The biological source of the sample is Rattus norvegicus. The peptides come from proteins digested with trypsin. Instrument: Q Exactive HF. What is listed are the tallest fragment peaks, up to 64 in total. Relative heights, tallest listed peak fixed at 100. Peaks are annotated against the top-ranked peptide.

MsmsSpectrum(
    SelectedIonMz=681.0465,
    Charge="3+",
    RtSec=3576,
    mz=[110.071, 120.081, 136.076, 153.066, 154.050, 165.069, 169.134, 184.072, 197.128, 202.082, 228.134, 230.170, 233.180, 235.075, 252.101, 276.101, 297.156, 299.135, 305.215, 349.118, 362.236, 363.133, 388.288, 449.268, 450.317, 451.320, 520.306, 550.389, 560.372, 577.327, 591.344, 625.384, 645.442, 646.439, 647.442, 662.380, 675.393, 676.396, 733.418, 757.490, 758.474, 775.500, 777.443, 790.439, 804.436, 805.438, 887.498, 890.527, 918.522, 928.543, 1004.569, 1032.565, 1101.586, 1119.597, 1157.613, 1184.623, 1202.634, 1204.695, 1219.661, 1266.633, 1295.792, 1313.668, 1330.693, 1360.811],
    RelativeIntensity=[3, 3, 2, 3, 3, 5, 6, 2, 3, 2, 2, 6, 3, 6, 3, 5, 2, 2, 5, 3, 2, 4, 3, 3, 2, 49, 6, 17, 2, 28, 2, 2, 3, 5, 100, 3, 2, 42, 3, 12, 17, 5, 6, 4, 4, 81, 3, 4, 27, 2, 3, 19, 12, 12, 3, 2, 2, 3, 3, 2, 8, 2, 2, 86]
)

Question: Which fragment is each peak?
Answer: [(169.134, "int(PV-CO)"), (184.072, "int(NS-H2O)"), (197.128, "int(PV)"), (202.082, "int(NS)"), (228.134, "int(LN)"), (235.075, "int(SM(ox))"), (276.101, "int(M(ox)Q)"), (305.215, "whole tag"), (349.118, "int(NSM(ox))"), (362.236, "b1"), (363.133, "int(SM(ox)Q)"), (449.268, "b2"), (451.320, "y1"), (520.306, "b3"), (550.389, "y2"), (577.327, "b4"), (647.442, "y3"), (676.396, "b5"), (757.490, "y4-H2O"), (758.474, "y4-NH3"), (775.500, "y4"), (777.443, "a6"), (805.438, "b6"), (890.527, "a7"), (918.522, "b7"), (1004.569, "a8"), (1032.565, "b8"), (1101.586, "b9-H2O"), (1119.597, "b9"), (1202.634, "b10-CH4SO"), (1219.661, "y8-NH3"), (1266.633, "b10"), (1330.693, "b11-CH4SO")]

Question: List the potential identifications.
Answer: (tmtpro)-GSAGVELNSM(ox)QPVK(tmtpro)
Chance of being right: 99%
Likely interfering peptide: (tmtpro)-TGQAAGFSYTDANK(tmtpro)/3 at m/z 680.36, with b3 591.344, b4 662.380, b5 733.418, b6 790.439